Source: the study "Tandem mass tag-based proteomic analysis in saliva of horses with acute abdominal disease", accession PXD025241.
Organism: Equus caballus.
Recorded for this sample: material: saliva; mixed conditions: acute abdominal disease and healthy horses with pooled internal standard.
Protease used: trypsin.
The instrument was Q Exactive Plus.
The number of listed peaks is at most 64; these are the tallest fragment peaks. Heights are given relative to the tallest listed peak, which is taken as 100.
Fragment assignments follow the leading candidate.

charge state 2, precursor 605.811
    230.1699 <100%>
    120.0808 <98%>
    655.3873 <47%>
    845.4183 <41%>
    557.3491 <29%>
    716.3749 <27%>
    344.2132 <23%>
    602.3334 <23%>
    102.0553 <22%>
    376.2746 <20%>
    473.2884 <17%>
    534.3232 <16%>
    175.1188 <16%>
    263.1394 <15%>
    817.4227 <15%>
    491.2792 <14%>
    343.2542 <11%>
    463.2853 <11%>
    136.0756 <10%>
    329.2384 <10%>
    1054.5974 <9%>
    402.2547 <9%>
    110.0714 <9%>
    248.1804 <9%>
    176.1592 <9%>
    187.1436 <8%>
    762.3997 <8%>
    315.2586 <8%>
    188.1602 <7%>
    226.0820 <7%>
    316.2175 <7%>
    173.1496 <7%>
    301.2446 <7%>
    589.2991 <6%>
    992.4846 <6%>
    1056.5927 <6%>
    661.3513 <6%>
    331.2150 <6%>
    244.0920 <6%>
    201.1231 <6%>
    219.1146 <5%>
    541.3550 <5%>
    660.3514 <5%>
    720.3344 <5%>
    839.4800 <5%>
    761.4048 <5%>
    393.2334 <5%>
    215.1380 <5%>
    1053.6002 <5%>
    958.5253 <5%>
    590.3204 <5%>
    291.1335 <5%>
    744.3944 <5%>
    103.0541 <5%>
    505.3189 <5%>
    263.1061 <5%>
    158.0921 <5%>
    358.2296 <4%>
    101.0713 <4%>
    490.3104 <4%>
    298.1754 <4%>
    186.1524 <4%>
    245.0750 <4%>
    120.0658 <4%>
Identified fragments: tag ion (230.1699), immonium F (120.0808), b6 (845.4183), b5 (716.3749), b4 (602.3334), y1-H2O (102.0553), b3 (473.2884), a6 (817.4227), b2 (402.2547), b7 (992.4846), b1 (331.2150), y2-H2O (201.1231), y1 (120.0658)
Sequence: [TMT6plex]-TAAENEFVT, 99%
Modifications: a TMT 6/10/11-plex tag on the N-terminus; Monoisotopic mass: 1209.6080 Da; Share of listed intensity explained: 45%; Backbone bonds with an ion: 8 of 8; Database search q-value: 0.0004; Peptide ends: one end was not made by the enzyme; Order not fixed by the main ion series: none